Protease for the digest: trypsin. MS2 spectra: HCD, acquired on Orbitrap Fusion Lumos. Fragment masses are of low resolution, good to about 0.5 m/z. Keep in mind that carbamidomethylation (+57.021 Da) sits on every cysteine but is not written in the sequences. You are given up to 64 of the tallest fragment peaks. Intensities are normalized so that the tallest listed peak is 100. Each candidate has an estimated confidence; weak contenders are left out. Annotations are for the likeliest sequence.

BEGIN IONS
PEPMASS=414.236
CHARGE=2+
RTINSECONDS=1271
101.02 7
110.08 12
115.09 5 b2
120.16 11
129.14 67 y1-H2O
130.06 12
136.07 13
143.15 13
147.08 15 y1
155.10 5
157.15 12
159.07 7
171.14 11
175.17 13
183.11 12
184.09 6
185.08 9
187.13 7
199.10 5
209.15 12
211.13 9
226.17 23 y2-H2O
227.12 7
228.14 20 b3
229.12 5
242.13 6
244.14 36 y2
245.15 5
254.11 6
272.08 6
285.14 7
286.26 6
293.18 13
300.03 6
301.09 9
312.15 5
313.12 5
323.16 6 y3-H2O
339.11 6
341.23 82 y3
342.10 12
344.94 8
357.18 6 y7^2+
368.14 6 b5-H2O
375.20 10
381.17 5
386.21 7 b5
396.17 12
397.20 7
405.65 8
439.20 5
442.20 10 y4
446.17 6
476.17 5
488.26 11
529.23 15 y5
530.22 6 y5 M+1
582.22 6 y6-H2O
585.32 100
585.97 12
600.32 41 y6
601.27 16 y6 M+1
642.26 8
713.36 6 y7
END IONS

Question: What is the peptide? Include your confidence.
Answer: GGLASTPPK
How sure: confident, 99%
Could also be: none

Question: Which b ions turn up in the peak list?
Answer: b2, b3 and b5.

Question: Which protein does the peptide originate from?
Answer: Semaphorin-3G (SEMA3G, Q9NS98), residues 696 to 704.

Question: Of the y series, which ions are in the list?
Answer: y1, y2, y3, y4, y5, y6 and y7.

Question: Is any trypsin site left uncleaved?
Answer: None.